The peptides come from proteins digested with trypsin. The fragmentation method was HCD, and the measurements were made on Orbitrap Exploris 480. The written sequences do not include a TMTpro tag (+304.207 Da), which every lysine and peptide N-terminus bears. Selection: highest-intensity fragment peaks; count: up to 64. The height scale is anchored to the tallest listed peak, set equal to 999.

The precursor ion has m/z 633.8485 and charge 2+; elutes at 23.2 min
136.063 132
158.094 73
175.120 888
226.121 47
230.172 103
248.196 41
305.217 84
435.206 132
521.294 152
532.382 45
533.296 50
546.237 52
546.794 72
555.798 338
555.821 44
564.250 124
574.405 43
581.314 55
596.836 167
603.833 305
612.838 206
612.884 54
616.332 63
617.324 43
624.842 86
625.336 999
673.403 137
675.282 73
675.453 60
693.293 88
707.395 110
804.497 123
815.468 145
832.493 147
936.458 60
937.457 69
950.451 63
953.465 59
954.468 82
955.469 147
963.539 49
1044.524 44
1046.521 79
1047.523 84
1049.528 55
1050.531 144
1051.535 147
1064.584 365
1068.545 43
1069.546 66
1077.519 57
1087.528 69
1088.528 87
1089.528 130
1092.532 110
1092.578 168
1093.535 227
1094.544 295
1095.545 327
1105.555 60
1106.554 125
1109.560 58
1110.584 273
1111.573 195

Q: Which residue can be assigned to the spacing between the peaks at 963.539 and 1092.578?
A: Peak-to-peak difference 129.039; matches glutamate (E), residue mass 129.043.

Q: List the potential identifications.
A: LREEMER
Match confidence: 99%

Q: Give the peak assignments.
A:
158.094: y(1)-NH3
175.120: y(1)
305.217: whole tag
435.206: y(3)
546.237: y(4)-H2O
546.794: b(6)^2
564.250: y(4)
574.405: b(2)
624.842: parent-H2O^2
625.336: parent-NH3^2
675.282: y(5)-H2O
675.453: a(3)
693.293: y(5)
804.497: a(4)
815.468: b(4)-NH3
832.493: b(4)
963.539: b(5)
1064.584: a(6)
1092.578: b(6)

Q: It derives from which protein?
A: Dynamin-1 (Dnm1, P39053), residues 452 to 458 (other genes whose proteins hold it: 1).

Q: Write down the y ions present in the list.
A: y1, y3, y4 and y5.

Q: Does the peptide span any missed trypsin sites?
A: It contains 1, located after R2.